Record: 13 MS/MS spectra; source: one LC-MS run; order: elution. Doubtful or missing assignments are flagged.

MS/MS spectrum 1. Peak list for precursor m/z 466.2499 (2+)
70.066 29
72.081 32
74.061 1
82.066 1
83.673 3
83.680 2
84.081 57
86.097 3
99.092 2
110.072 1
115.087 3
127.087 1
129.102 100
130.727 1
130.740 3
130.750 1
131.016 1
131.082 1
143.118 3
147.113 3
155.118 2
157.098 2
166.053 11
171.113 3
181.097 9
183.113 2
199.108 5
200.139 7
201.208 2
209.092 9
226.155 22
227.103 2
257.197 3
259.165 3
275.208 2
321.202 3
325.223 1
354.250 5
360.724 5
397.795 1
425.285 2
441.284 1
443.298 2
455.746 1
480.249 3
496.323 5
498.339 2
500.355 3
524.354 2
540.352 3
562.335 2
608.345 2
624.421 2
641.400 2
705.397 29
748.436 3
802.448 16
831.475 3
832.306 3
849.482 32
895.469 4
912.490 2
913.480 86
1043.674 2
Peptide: EPPKKSVM[+15.9949] (99%)
Molecular formula: C40H70N10O13S
Precursor mass error: +0.9 ppm
Intensity explained: 38%
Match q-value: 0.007
Protein: Serine/threonine-protein phosphatase 6 regulatory subunit 3 (PPP6R3, Q5H9R7)
Location: 322-329
Species: Homo sapiens
Order not fixed by the main ion series: K5-V7
Fragment matches: 84.081 -> imm K-NH3 | 72.081 -> imm V | 705.397 -> y6 | 70.066 -> imm P | 802.448 -> y7 | 166.053 -> y1 | 209.092 -> b2-H2O | 199.108 -> a2 | 354.250 -> internal PKK | 748.436 -> b7-H2O | 540.352 -> internal PKKSV | 480.249 -> y4 | 562.335 -> b5-H2O | 641.400 -> y6-CH4SO | 443.298 -> internal KKSV | 608.345 -> y5 | 227.103 -> b2 | 441.284 -> internal PKKS

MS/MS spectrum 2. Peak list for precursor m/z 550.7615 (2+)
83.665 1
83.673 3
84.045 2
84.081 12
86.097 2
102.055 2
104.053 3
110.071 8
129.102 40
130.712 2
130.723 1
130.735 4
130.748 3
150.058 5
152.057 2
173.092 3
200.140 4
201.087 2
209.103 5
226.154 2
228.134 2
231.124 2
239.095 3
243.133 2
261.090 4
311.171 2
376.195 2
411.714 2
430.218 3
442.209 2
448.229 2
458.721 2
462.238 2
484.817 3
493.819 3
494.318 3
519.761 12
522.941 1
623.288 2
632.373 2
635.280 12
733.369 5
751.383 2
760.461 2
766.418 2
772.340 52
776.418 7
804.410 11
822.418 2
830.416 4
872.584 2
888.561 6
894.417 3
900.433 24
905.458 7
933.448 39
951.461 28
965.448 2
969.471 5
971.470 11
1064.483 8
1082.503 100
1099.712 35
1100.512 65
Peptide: EAKHREAEM (99%)
Molecular formula: C44H73N15O16S
Precursor mass error: +0.4 ppm
Intensity explained: 51%
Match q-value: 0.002
Protein: Programmed cell death protein 5 (PDCD5, O14737)
Location: 31-39
Species: Homo sapiens
Order not fixed by the main ion series: R5-E6
Fragment matches: 1100.512 -> precursor | 772.340 -> y6 | 933.448 -> b8-H2O | 951.461 -> b8 | 900.433 -> y7 | 84.081 -> imm K-NH3 | 635.280 -> y5 | 971.470 -> y8 | 804.410 -> b7-H2O | 110.071 -> imm H | 150.058 -> y1 | 733.369 -> b6-H2O | 261.090 -> y2-H2O | 173.092 -> a2 | 104.053 -> imm M | 411.714 -> b7^2 | 751.383 -> b6 | 311.171 -> b3-H2O | 201.087 -> b2 | 822.418 -> b7 | 448.229 -> b4-H2O | 376.195 -> b6^2 | 102.055 -> a1 | 84.045 -> imm E-H2O | 442.209 -> y7-NH3^2

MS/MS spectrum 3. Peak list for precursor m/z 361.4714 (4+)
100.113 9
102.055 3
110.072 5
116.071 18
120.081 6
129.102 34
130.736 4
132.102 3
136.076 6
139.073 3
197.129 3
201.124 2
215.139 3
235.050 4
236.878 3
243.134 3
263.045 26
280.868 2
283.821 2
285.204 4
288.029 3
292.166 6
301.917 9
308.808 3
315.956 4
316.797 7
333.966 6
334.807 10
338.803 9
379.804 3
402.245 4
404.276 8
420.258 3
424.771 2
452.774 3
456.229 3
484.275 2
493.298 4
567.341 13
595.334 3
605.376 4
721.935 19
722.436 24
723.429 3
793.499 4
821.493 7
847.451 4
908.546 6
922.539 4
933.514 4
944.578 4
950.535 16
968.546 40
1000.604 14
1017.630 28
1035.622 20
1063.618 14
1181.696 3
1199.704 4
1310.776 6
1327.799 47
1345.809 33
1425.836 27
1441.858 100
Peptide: RKFYKGKKYKP (99%)
Molecular formula: C70H111N19O14
Precursor mass error: +0.5 ppm
Intensity explained: 25%
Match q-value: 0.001
Protein: Large ribosomal subunit protein uL29 (RPL35, P42766)
Location: 70-80
Species: Homo sapiens
Order not fixed by the main ion series: R1-K2, F3-Y4, G6-K7, K8-Y9
Fragment matches: 1327.799 -> b10 | 722.436 -> precursor^2 isotope | 721.935 -> precursor^2 | 116.071 -> y1 | 567.341 -> a4 | 404.276 -> a3 | 120.081 -> imm F | 136.076 -> imm Y | 1310.776 -> b10-NH3 | 908.546 -> b7 | 1199.704 -> b9 | 285.204 -> b2 | 1181.696 -> b9-H2O | 595.334 -> b4 | 723.429 -> b5 | 424.771 -> y7^2

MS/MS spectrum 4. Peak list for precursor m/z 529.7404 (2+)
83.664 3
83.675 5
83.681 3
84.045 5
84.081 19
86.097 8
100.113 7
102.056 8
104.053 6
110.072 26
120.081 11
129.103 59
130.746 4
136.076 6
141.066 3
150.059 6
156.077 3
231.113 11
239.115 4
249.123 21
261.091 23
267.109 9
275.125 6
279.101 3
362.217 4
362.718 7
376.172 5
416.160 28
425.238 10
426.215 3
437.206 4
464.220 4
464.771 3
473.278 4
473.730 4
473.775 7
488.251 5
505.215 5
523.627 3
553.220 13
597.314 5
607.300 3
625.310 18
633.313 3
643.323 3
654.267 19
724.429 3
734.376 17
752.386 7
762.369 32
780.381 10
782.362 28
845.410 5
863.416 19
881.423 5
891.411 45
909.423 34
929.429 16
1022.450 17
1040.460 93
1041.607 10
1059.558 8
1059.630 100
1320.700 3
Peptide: EFKTHHEM (99%)
Molecular formula: C46H67N13O14S
Precursor mass error: +1.1 ppm
Intensity explained: 48%
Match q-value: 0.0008
Protein: Bcl-2-associated transcription factor 1 (BCLAF1, Q9NYF8)
Location: 776-783
Species: Homo sapiens
Order not fixed by the main ion series: none
Fragment matches: 891.411 -> b7-H2O | 909.423 -> b7 | 762.369 -> b6-H2O | 782.362 -> y6 | 416.160 -> y3 | 110.072 -> imm H | 261.091 -> y2-H2O | 249.123 -> a2 | 84.081 -> imm K-NH3 | 654.267 -> y5 | 625.310 -> b5-H2O | 929.429 -> y7 | 553.220 -> y4 | 120.081 -> imm F | 780.381 -> b6 | 267.109 -> internal HE | 102.056 -> a1 | 752.386 -> a6 | 104.053 -> imm M | 275.125 -> internal HH | 150.059 -> y1 | 84.045 -> imm E-H2O | 376.172 -> internal THH | 505.215 -> internal THHE | 488.251 -> b4-H2O | 881.423 -> a7 | 239.115 -> internal TH | 279.101 -> y2 | 643.323 -> b5

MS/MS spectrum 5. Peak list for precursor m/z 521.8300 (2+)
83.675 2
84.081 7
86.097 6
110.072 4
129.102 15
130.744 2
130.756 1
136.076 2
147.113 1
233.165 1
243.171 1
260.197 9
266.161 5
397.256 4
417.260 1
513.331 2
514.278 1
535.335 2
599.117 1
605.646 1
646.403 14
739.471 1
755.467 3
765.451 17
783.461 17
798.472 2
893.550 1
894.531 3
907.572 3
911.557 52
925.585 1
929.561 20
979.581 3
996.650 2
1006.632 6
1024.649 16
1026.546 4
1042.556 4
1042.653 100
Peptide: IFRTKHKL (98%)
Molecular formula: C49H83N15O10
Precursor mass error: +0.7 ppm
Intensity explained: 78%
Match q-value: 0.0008
Protein: Aryl hydrocarbon receptor (AHR, P35869)
Location: 286-293
Species: Homo sapiens
Order not fixed by the main ion series: F2-R3, T4-K5
Fragment matches: 1042.653 -> precursor | 911.557 -> b7 | 929.561 -> y7 | 783.461 -> b6 | 765.451 -> b6-H2O | 646.403 -> b5 | 260.197 -> y2 | 84.081 -> imm K-NH3 | 86.097 -> imm L/I | 266.161 -> internal KH | 110.072 -> imm H | 397.256 -> y3 | 755.467 -> a6 | 894.531 -> b7-NH3 | 243.171 -> y2-NH3 | 893.550 -> b7-H2O | 417.260 -> b3 | 233.165 -> a2

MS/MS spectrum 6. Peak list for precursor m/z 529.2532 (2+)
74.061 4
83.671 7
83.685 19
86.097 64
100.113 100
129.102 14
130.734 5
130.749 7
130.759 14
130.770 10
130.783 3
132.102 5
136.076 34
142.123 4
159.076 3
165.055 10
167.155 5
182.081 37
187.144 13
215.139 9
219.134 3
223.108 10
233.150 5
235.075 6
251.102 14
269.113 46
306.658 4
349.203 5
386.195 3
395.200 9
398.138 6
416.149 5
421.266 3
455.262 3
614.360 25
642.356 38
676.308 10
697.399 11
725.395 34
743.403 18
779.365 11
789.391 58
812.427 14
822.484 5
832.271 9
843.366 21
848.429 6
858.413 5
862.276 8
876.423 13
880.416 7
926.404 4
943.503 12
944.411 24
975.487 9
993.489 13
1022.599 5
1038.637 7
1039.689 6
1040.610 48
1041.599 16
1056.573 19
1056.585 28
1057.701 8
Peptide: LTDRGVM[+15.9949]SY (99%)
Molecular formula: C44H72N12O16S
Precursor mass error: +0.8 ppm
Intensity explained: 52%
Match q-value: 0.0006
Protein: Interferon regulatory factor 3 (IRF3, Q14653)
Location: 252-260
Species: Homo sapiens
Order not fixed by the main ion series: D3-V6
Fragment matches: 86.097 -> imm L/I | 789.391 -> b7 | 269.113 -> y2 | 642.356 -> b6 | 182.081 -> y1 | 136.076 -> imm Y | 725.395 -> b7-CH4SO | 614.360 -> a6 | 944.411 -> y8 | 843.366 -> y7 | 812.427 -> b8-CH4SO | 251.102 -> y2-H2O | 876.423 -> b8 | 187.144 -> a2 | 779.365 -> y7-CH4SO | 215.139 -> b2 | 395.200 -> b7^2 | 880.416 -> y8-CH4SO | 848.429 -> a8 | 235.075 -> internal M[+15.9949]S | 398.138 -> y3-H2O | 416.149 -> y3 | 858.413 -> b8-H2O | 74.061 -> imm T | 926.404 -> y8-H2O | 386.195 -> b7-H2O^2

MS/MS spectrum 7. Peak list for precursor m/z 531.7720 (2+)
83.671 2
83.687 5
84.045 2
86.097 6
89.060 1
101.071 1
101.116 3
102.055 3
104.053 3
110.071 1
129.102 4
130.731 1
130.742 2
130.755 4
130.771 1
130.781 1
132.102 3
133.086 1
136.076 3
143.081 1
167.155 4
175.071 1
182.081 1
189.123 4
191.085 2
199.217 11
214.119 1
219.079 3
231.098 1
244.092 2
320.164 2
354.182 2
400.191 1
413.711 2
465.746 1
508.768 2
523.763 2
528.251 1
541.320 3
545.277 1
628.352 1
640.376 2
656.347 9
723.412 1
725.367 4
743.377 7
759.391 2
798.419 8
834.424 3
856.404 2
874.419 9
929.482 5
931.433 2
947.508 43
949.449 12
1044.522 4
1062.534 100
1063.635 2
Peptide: DQRQKSMGL (99%)
Molecular formula: C42H75N15O15S
Precursor mass error: +0.6 ppm
Intensity explained: 66%
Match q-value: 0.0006
Protein: Nuclear migration protein nudC (NUDC, Q9Y266)
Location: 293-301
Species: Homo sapiens
Order not fixed by the main ion series: none
Fragment matches: 1062.534 -> precursor | 947.508 -> y8 | 656.347 -> b5 | 874.419 -> b7 | 743.377 -> b6 | 86.097 -> imm L/I | 725.367 -> b6-H2O | 189.123 -> y2 | 104.053 -> imm M | 541.320 -> internal QRQK | 132.102 -> y1 | 320.164 -> y3 | 84.045 -> imm Q-NH3 | 856.404 -> b7-H2O | 931.433 -> b8 | 244.092 -> b2 | 400.191 -> b3 | 628.352 -> a5 | 528.251 -> b4 | 465.746 -> y8-NH3^2 | 101.071 -> imm Q

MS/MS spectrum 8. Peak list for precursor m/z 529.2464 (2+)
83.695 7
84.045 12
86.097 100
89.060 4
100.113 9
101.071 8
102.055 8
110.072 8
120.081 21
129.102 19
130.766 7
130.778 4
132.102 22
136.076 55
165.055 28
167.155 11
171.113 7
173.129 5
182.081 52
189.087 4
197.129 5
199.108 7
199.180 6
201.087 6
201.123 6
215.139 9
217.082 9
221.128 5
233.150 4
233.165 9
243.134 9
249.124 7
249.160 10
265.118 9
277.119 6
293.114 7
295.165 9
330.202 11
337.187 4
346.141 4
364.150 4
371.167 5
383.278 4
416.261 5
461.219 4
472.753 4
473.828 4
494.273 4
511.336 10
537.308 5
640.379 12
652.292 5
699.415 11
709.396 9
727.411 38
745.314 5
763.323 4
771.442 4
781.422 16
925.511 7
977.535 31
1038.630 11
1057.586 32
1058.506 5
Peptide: FTAEEGQLY (75%)
Fragment matches: 86.097 -> imm L/I | 136.076 -> imm Y | 182.081 -> y1 | 120.081 -> imm F | 84.045 -> imm E-H2O | 295.165 -> y2 | 102.055 -> imm E | 101.071 -> imm Q | 249.124 -> b2 | 745.314 -> b7-H2O | 221.128 -> a2 | 763.323 -> b7

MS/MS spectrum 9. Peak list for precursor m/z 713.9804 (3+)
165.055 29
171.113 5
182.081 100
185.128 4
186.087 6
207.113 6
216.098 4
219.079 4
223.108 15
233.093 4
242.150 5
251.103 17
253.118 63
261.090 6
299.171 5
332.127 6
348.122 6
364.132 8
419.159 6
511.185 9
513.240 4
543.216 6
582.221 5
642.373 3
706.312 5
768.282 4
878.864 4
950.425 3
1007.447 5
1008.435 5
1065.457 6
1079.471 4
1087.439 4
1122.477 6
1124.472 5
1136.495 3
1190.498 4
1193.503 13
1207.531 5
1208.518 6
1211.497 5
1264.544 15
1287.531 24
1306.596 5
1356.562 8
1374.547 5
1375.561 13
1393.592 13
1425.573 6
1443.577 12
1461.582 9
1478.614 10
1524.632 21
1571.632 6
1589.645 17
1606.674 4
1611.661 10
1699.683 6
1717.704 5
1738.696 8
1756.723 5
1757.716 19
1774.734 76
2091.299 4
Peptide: YSMEAADYREASSQQGLAY (99%)
Molecular formula: C91H134N24O34S
Precursor mass error: -1.0 ppm
Intensity explained: 67%
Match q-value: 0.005
Protein: Src substrate cortactin (CTTN, Q14247)
Location: 446-464
Species: Homo sapiens
Order not fixed by the main ion series: Y1-S2, M3-E4, A6-D7, Y8-R9, E10-A11
Fragment matches: 182.081 -> y1 | 1774.734 -> b16 | 253.118 -> y2 | 1287.531 -> b11 | 1757.716 -> b16-NH3 | 251.103 -> b2 | 1589.645 -> b14 | 223.108 -> a2 | 1443.577 -> b13-H2O | 1461.582 -> b13 | 511.185 -> b4 | 364.132 -> b3-H2O | 1356.562 -> b12-H2O | 332.127 -> internal MEA | 261.090 -> internal ME | 186.087 -> internal QG | 1571.632 -> b14-H2O | 348.122 -> internal SME | 1699.683 -> b15-H2O | 419.159 -> internal SMEA | 1717.704 -> b15 | 299.171 -> internal QGL | 1374.547 -> b12 | 1756.723 -> b16-H2O | 582.221 -> b5 | 242.150 -> internal GLA | 171.113 -> internal GL | 185.128 -> internal LA | 216.098 -> internal SQ | 233.093 -> b2-H2O | 219.079 -> internal SM | 768.282 -> b7 | 878.864 -> b16-H2O^2 | 1087.439 -> b9

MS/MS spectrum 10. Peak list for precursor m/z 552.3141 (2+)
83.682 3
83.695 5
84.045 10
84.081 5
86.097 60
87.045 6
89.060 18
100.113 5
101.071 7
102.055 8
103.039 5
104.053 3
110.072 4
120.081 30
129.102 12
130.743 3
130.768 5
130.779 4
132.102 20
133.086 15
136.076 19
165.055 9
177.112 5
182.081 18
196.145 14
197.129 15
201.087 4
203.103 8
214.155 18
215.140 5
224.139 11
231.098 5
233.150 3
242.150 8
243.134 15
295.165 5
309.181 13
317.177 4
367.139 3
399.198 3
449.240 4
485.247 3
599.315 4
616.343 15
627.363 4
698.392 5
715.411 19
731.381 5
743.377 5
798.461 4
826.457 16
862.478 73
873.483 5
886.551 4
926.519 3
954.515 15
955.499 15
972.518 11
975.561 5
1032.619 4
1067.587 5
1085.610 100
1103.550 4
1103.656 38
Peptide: QLFVRAQEL (99%)
Molecular formula: C50H82N14O14
Precursor mass error: +0.1 ppm
Intensity explained: 45%
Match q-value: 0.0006
Protein: Ubiquitin-like FUBI-ribosomal protein eS30 fusion protein (FAU, P62861)
Location: 2-10
Species: Homo sapiens
Order not fixed by the main ion series: F3-V4, R5-E8
Fragment matches: 862.478 -> y7 | 86.097 -> imm L/I | 120.081 -> imm F | 132.102 -> y1 | 214.155 -> a2 | 826.457 -> b7-NH3 | 955.499 -> b8-NH3 | 616.343 -> y5 | 243.134 -> y2-H2O | 954.515 -> b8-H2O | 224.139 -> b2-H2O | 972.518 -> b8 | 84.045 -> imm E-H2O | 242.150 -> b2 | 102.055 -> imm E | 101.071 -> a1 | 975.561 -> y8 | 698.392 -> b6-NH3 | 627.363 -> b5-NH3 | 599.315 -> y5-NH3 | 485.247 -> internal RAQE

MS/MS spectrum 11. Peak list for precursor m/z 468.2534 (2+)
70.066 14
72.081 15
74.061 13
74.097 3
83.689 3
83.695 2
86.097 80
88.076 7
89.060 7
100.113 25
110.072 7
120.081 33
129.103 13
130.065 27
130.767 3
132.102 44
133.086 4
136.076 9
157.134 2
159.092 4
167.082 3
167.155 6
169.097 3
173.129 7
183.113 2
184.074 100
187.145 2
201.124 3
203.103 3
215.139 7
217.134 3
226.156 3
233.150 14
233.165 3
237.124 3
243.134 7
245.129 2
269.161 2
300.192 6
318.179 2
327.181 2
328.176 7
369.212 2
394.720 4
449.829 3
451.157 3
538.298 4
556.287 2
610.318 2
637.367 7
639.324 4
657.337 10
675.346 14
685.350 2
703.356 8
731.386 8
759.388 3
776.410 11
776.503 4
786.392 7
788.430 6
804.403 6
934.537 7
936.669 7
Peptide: FPKGSWTL (95%)
Molecular formula: C46H66N10O11
Precursor mass error: +1.1 ppm
Intensity explained: 43%
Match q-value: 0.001
Protein: Docking protein 1 (DOK1, Q99704)
Location: 119-126
Species: Homo sapiens
Order not fixed by the main ion series: K3-W6
Fragment matches: 86.097 -> imm L/I | 132.102 -> y1 | 120.081 -> imm F | 70.066 -> imm P | 233.150 -> y2 | 74.061 -> imm T | 776.410 -> a7 | 657.337 -> internal PKGSWT | 703.356 -> b6 | 215.139 -> y2-H2O | 786.392 -> b7-H2O | 804.403 -> b7 | 788.430 -> y7 | 394.720 -> y7^2 | 159.092 -> imm W | 217.134 -> a2 | 685.350 -> b6-H2O | 245.129 -> b2 | 556.287 -> internal PKGSW

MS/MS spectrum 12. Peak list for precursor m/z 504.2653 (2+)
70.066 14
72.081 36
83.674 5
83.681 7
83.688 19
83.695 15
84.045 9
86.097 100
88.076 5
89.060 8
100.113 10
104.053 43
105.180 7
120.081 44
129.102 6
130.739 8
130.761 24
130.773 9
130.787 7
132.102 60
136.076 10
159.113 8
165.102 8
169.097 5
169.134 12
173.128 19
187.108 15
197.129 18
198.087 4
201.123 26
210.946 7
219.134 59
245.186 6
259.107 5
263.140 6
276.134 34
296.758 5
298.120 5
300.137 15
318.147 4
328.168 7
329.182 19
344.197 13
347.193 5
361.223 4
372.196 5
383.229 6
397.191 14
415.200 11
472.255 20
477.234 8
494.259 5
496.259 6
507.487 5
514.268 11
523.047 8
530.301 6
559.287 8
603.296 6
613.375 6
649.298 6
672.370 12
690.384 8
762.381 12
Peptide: VSMPVFQSL (99%)
Molecular formula: C46H74N10O13S
Precursor mass error: +0.3 ppm
Intensity explained: 71%
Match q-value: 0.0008
Protein: ER degradation-enhancing alpha-mannosidase-like protein 2 (EDEM2, Q9BV94)
Location: 307-315
Species: Homo sapiens
Order not fixed by the main ion series: V1-S2
Fragment matches: 86.097 -> imm L/I | 132.102 -> y1 | 219.134 -> y2 | 120.081 -> imm F | 104.053 -> imm M | 72.081 -> imm V | 276.134 -> internal FQ | 201.123 -> y2-H2O | 472.255 -> internal PVFQ | 329.182 -> y3-H2O | 197.129 -> internal PV | 187.108 -> b2 | 300.137 -> b3-H2O | 397.191 -> b4-H2O | 70.066 -> imm P | 344.197 -> internal PVF | 672.370 -> y6-H2O | 169.134 -> internal PV-CO | 415.200 -> b4 | 514.268 -> b5 | 84.045 -> imm Q-NH3 | 690.384 -> y6 | 159.113 -> a2 | 477.234 -> y4-NH3 | 559.287 -> internal PVFQS | 328.168 -> internal MPV | 496.259 -> b5-H2O | 494.259 -> y4 | 169.097 -> b2-H2O | 347.193 -> y3 | 318.147 -> b3

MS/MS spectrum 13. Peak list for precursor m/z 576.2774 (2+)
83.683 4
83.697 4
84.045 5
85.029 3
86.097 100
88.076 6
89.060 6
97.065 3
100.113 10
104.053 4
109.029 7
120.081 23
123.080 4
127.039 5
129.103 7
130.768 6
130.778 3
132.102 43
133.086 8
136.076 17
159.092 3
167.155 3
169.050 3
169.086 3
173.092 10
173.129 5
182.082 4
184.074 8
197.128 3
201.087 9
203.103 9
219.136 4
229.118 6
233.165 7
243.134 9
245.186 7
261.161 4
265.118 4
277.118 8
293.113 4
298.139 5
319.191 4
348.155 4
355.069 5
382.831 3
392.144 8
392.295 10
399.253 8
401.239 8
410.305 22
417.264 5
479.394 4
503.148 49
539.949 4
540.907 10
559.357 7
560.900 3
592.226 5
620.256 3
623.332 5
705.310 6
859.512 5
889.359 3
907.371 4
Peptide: AEFEDLDSLL (99%)
Molecular formula: C51H78N10O20
Precursor mass error: +0.7 ppm
Intensity explained: 40%
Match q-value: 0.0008
Protein: Eukaryotic translation initiation factor 4B (EIF4B, P23588)
Location: 142-151
Species: Homo sapiens
Order not fixed by the main ion series: A1-E2, E4-D5, D7-S8
Fragment matches: 86.097 -> imm L/I | 132.102 -> y1 | 120.081 -> imm F | 173.092 -> a2 | 201.087 -> b2 | 392.144 -> internal FED | 245.186 -> y2 | 705.310 -> b6 | 84.045 -> imm E-H2O | 592.226 -> b5 | 348.155 -> b3 | 907.371 -> b8 | 889.359 -> b8-H2O

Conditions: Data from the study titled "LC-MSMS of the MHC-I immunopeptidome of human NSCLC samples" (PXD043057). The origin of the sample is Homo sapiens. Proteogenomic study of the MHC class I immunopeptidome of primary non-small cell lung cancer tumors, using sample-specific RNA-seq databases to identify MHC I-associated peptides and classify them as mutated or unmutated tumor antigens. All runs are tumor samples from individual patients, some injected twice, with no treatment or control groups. Sample details: material: lung tumor tissue; clinical group: non-small cell lung carcinoma; extract: MHC class I immunoprecipitation (W6/32), eluted peptides. There was no protease digestion in this experiment. MS used: orbitrap.